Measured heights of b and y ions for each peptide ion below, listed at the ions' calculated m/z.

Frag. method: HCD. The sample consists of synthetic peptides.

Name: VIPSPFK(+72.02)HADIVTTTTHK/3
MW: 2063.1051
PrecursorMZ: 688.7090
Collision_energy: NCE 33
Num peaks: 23
147.113 10 y(1)
213.160 26 b(2)
284.172 22 y(2)
310.213 2 b(3)
385.219 8 y(3)
486.267 12 y(4)
582.806 3 b(10)++
587.315 11 y(5)
612.323 14 y(11)++
688.362 38 y(6)
712.381 14 y(12)++
785.915 6 y(13)++
787.431 29 y(7)
834.441 100 y(14)++
877.957 32 y(15)++
900.515 14 y(8)
926.484 61 y(16)++
1015.542 17 y(9)
1086.579 28 y(10)
1164.605 7 b(10)
1223.638 34 y(11)
1423.754 9 y(12)
1570.822 4 y(13)

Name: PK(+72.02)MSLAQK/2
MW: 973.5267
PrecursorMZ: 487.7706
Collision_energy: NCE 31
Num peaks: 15
147.113 100 y(1)
230.150 1 y(4)++
275.171 10 y(2)
298.176 43 b(2)
346.208 19 y(3)
350.689 6 b(6)++
429.217 37 b(3)
459.293 10 y(4)
516.249 11 b(4)
546.325 19 y(5)
629.333 27 b(5)
677.365 51 y(6)
700.370 23 b(6)
828.428 5 b(7)
877.481 25 y(7)

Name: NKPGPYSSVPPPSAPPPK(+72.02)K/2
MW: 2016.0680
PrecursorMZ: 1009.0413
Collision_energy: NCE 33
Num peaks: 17
147.113 3 y(1)
243.145 2 b(2)
444.282 14 y(3)
541.334 30 y(4)
544.311 5 y(10)++
638.387 80 y(5)
709.424 5 y(6)
831.400 8 b(8)
887.972 15 y(17)++
930.468 23 b(9)
990.562 15 y(9)
1027.521 3 b(10)
1087.615 100 y(10)
1186.683 6 y(11)
1360.747 5 y(13)
1379.695 17 b(14)
1774.937 6 y(17)

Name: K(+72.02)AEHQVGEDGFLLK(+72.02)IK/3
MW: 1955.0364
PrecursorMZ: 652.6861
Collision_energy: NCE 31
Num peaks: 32
147.113 33 y(1)
260.197 27 y(2)
272.160 10 b(2)
287.202 2 y(4)++
333.664 34 b(5)++
343.744 6 y(5)++
383.198 11 b(6)++
411.709 8 b(7)++
460.313 39 y(3)
476.230 10 b(8)++
533.744 8 b(9)++
538.262 19 b(4)
562.254 35 b(10)++
573.397 74 y(4)
635.789 6 b(11)++
686.481 53 y(5)
748.873 2 b(13)++
765.389 30 b(6)
822.410 12 b(7)
833.549 4 y(6)
848.931 100 b(14)++
890.571 22 y(7)
905.473 3 b(15)++
951.453 10 b(8)
1005.598 26 y(8)
1066.480 4 b(9)
1123.501 7 b(10)
1191.662 11 y(10)
1270.570 6 b(11)
1290.730 10 y(11)
1383.654 6 b(12)
1418.789 1 y(12)

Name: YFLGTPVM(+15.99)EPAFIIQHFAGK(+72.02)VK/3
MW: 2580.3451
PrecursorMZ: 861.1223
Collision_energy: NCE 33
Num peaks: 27
147.113 13 y(1)
246.181 11 y(2)
311.139 100 b(2)
424.223 9 b(3)
429.745 10 y(7)++
446.297 7 y(3)
481.245 12 b(4)
503.319 22 y(4)
550.317 5 y(9)++
574.356 22 y(5)
582.292 6 b(5)
680.393 8 y(11)++
721.424 32 y(6)
764.438 57 y(13)++
778.413 5 b(7)
858.483 50 y(7)
902.477 29 y(15)++
952.011 10 y(16)++
986.542 28 y(8)
1000.537 45 y(17)++
1079.572 6 y(19)++
1099.626 43 y(9)
1212.710 36 y(10)
1359.778 22 y(11)
1430.815 12 y(12)
1527.868 90 y(13)
1656.911 17 y(14)